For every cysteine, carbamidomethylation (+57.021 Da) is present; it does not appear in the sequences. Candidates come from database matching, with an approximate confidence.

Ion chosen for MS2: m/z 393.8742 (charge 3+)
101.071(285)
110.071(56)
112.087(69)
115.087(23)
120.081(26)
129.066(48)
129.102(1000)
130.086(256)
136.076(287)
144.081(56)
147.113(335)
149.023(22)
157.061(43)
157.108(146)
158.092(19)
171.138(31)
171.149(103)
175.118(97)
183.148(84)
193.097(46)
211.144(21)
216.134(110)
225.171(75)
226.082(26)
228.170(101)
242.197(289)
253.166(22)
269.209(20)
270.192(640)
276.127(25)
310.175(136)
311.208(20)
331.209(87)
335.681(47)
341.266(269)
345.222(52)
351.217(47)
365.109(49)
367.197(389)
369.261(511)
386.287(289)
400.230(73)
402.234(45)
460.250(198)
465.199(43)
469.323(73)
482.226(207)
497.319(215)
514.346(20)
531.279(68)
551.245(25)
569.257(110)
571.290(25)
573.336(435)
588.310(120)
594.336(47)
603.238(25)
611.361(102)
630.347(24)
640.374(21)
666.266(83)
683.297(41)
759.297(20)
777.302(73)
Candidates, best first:
1. RIVQNSN[Deamidated]GYK	99%
Formula: C50H82N16O17 | Intensity explained: 65% | Bond coverage: 8 of 9 | Source protein: UDP-glucose 6-dehydrogenase (UGDH, O60701) | Protein positions: 115-124 | Protein's organism: Homo sapiens | Stretches of unproven order: R1-I2
Fragment annotation: immonium Q at 101.071, immonium R-17 at 112.087, y1-18 at 129.102, y1-17 at 130.086, immonium Y at 136.076, y1 at 147.113, a2 at 242.197, b2-17 at 253.166, b2 at 270.192, y5-18(2+) at 276.127, y2 at 310.175, a3 at 341.266, y3 at 367.197, b3 at 369.261, y4-17 at 465.199, a4 at 469.323, y4 at 482.226, b4 at 497.319, y5-18 at 551.245, y5 at 569.257, b5-17 at 594.336, b5 at 611.361, y6-17 at 666.266, y6 at 683.297

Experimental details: Source species: Homo sapiens. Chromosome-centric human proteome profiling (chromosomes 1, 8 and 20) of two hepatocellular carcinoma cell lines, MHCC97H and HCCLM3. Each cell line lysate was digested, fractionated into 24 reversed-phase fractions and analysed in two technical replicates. The sample: run type: fraction series; strain: MHCC97H; material: cells; health: hepatocellular carcinoma; method: Q Exactive, data-dependent LC-MS/MS. Fragmentation: HCD.